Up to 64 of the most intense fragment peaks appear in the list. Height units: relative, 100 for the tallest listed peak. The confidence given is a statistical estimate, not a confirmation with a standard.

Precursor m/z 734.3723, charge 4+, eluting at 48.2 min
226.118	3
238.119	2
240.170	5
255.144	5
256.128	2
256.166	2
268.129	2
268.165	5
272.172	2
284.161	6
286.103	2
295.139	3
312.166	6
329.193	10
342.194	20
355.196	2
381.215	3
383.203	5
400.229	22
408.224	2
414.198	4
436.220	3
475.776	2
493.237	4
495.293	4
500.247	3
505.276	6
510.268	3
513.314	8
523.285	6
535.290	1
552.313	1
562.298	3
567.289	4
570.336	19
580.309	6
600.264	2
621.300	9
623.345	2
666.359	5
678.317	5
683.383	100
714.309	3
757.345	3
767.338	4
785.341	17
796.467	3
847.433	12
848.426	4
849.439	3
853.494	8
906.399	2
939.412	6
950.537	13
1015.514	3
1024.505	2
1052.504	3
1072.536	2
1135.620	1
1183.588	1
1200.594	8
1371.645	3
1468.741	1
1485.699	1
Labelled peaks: 272.172: y2 +PR | 329.193: y3 +G | 400.229: y4 +A | 513.314: y5 +I | 570.336: y6 +G | 683.383: y7 +P[+15.9949] | 342.194: y7++ | 796.467: y8 +L | 853.494: y9 +G | 950.537: y10 +P | 475.776: y10++ | 1135.620: y13 +GGA | 256.128: b3 +GPT | 523.285: b6 +GPI | 580.309: b7 +G | 847.433: b10 +PP[+15.9949]G | 1015.514: b12 +PA | 1072.536: b13 +G | 1200.594: b14 +Q | 1485.699: b17 +P[+15.9949]GD | 255.144: y2-NH3 | 312.166: y3-NH3 | 383.203: y4-NH3 | 666.359: y7-NH3 | 238.119: b3-H2O | 295.139: b4-H2O | 505.276: b6-H2O | 562.298: b7-H2O | 1183.588: b14-NH3 | 495.293: a6 | 552.313: a7 | 226.118: int. GPA | 268.129: int. GPP[+15.9949] | 268.165: int. GPI | 284.161: int. GLP[+15.9949] | 286.103: int. P[+15.9949]GD | 355.196: int. P[+15.9949]GIA | 381.215: int. IGPP[+15.9949] | 414.198: int. P[+15.9949]GDK | 436.220: int. PP[+15.9949]GPA | 493.237: int. PP[+15.9949]GPAG | 535.290: int. PIGPP[+15.9949]G | 600.264: int. P[+15.9949]GDKGE
Proposed peptide: GPTGPIGPP[+15.9949]GPAGQP[+15.9949]GDKGEGGAPGLP[+15.9949]GIAGPR
Estimated confidence: 0.70
Competing matches: n/a

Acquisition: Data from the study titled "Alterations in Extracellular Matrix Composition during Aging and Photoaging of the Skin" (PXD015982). Sample species: Homo sapiens. Digestion of the proteins employed trypsin. Which instrument? LTQ Orbitrap Velos.